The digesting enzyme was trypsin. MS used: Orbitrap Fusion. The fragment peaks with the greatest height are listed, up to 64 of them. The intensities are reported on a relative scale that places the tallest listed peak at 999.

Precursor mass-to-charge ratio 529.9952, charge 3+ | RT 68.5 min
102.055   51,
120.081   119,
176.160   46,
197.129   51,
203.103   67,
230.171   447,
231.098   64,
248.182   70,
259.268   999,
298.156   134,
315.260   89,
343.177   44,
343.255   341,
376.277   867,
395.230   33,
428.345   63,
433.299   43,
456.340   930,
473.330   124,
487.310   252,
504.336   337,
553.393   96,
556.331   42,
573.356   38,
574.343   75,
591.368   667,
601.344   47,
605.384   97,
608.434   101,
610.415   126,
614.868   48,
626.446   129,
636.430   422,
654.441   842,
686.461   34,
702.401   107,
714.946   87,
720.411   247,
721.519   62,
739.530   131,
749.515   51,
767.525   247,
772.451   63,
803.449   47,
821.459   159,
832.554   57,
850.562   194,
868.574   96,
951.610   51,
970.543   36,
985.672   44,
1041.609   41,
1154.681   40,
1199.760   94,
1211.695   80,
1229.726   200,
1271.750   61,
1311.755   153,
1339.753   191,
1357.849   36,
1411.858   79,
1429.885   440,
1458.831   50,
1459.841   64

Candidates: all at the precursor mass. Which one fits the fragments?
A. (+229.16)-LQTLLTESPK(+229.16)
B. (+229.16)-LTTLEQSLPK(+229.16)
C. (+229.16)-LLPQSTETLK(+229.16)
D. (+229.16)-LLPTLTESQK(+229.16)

D fits best. b and y ions matched to peaks: 3 for A, 3 for B, 4 for C and 11 for D.

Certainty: 99%
Explained peaks: 102.055 E immonium, 203.103 internal TE-CO, 230.171 whole tag, 231.098 internal TE, 315.260 a1, 343.255 b1, 376.277 y1, 428.345 a2, 456.340 b2, 487.310 y2-NH3, 504.336 y2, 553.393 b3, 573.356 y3-H2O, 574.343 y3-NH3, 591.368 y3, 626.446 a4, 636.430 b4-H2O, 654.441 b4, 702.401 y4-H2O, 720.411 y4, 739.530 a5, 749.515 b5-H2O, 767.525 b5, 803.449 y5-H2O, 821.459 y5, 850.562 b6-H2O, 868.574 b6